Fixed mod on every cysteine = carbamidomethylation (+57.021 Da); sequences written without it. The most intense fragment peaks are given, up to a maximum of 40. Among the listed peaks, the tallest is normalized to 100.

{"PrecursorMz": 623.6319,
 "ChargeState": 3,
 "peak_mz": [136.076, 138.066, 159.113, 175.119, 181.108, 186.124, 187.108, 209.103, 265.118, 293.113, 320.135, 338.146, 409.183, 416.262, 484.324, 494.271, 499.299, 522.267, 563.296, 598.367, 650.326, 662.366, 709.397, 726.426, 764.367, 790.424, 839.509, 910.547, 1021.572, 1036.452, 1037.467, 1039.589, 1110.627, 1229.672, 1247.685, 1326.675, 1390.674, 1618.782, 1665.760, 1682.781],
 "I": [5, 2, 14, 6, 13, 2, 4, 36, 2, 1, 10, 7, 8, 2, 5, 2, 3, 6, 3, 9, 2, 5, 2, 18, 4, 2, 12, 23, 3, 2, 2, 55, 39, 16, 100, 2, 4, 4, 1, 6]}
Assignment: SVYEGKDDNAQVM[Oxidation]LQR
Certainty: probable
Modifications: oxidation on M13
Elemental formula: C77H125N23O29S
Monoisotopic mass: 1867.8734 Da
Backbone bonds with an ion: 7 of 15
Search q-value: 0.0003
Source protein: pyruvate, phosphate dikinase (ppdK, A0A2K5AQT5)
Position in protein: 639-654
Protein's organism: Candidatus Nitrosocaldus
Observed mass: 1867.874 Da
Order not fixed by the main ion series: S1-V2, Y3-E4, G5-A10, L14-Q15
Fragment assignments:
ion	m/z
y1	175.119
y3	416.262
y4	563.296
y5	662.366
y6	790.424
y12	1390.674
y14	1682.781
b2	187.108
y4-64	499.299
y5-64	598.367
y6-64	726.426
y12-64	1326.675
y14-64	1618.782
y14-17	1665.760
a2	159.113
imm Y	136.076

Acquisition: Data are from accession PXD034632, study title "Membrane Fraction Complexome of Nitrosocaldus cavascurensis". The biological source of the sample is Candidatus Nitrosocaldus cavascurensis. Experimental condition: material: cell membrane fraction; medium: freshwater medium with 1 mM ammonium chloride and 1 mM pyruvate; setting: bioreactor batch culture at 68 °C, pH 7.0; extract: n-dodecyl-beta-D-maltoside solubilized membrane proteins, blue-native PAGE gel bands. Protease used: trypsin. Spectra from Q Exactive HF. The software merged each recognised isotope cluster into one peak at charge 1.